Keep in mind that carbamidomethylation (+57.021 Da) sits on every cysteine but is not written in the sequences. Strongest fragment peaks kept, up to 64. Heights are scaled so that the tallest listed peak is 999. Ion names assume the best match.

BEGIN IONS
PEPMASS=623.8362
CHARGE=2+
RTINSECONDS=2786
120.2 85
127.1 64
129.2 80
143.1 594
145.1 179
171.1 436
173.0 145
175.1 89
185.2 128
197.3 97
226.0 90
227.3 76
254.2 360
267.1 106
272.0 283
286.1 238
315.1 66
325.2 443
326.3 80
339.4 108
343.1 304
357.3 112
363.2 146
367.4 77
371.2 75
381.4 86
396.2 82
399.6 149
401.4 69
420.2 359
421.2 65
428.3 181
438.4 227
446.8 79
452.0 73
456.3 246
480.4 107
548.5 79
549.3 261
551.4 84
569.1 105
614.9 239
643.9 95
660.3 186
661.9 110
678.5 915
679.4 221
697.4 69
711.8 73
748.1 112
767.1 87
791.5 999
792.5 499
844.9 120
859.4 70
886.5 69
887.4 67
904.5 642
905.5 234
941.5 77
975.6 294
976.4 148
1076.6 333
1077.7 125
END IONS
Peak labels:
  791.5 y7
  678.5 y6
  904.5 y8
  143.1 a2
  792.5 y7 M+1
  325.2 b4-18
  171.1 b2
  254.2 b3-18
  420.2 y4
  1076.6 y10
  343.1 b4
  975.6 y9
  272.0 b3
  549.3 y5
  456.3 b5
  614.9 parent-18^2
  905.5 y8 M+1
  438.4 b5-18
  679.4 y6 M+1
  660.3 y6-18
  428.3 a5
  976.4 y9 M+1
  363.2 y3
  1077.7 y10 M+1
  175.1 y1
  551.4 b6-18
  396.2 y7^2
  886.5 y8-18
  315.1 a4
  421.2 y4 M+1
Best hit: AVTALIEEGTSR (high, 99%)
Molecular formula: C52H91N15O20
Precursor mass error: +1.1 ppm
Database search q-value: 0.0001
Taxon: Methylorubrum extorquens
Measured neutral mass: 1245.658 Da
Residues whose order the peaks leave open: A1-V2, T10-S11

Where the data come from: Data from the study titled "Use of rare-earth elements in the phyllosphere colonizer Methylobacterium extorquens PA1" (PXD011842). The sample analysed here came from Methylorubrum extorquens PA1. Sample conditions: strain: PA1; material: bacterial cells; setting: in planta (Arabidopsis thaliana phyllosphere). Digestion: trypsin. Mass spectrometer: Orbitrap Fusion. Fragmentation method: HCD. Fragments were measured at unit resolution, so match them within 0.5 m/z.